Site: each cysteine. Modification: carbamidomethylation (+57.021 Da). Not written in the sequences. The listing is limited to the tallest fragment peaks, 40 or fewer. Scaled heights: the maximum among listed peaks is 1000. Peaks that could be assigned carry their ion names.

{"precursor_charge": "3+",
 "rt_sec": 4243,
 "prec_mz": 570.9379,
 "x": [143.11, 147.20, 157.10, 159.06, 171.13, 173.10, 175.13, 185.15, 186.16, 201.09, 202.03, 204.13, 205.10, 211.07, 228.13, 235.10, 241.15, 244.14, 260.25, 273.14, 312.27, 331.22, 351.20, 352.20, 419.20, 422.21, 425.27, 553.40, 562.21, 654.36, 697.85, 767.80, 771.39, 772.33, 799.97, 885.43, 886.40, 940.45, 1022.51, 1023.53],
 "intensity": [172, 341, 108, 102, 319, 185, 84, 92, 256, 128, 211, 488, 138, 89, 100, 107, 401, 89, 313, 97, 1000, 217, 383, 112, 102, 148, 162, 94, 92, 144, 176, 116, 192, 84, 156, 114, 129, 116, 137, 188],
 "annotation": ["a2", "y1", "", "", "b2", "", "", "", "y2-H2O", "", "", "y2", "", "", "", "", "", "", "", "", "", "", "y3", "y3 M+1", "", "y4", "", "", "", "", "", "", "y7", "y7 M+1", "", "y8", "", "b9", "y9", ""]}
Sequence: LGM[+15.9949]SGQVHNAMFAFGK - 99%
Mods: oxidation on M3; Elemental formula: C75H115N21O21S2; Bond coverage: 8 of 15; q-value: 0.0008; Taxon: Prymnesium parvum; Neutral mass: 1709.792 Da; Stretches of unproven order: L1-G2, M3-V7, A10-F12

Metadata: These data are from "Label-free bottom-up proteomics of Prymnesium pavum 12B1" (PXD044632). Sample source (organism): Prymnesium parvum. Recorded for this sample: strain: 12B1; material: lyophilized cell pellet; extract: tryptic peptides (urea/SDS lysate). Proteolysis was carried out with trypsin. These are HCD spectra acquired on Orbitrap Fusion. Expect fragment mass errors of up to 0.5 m/z.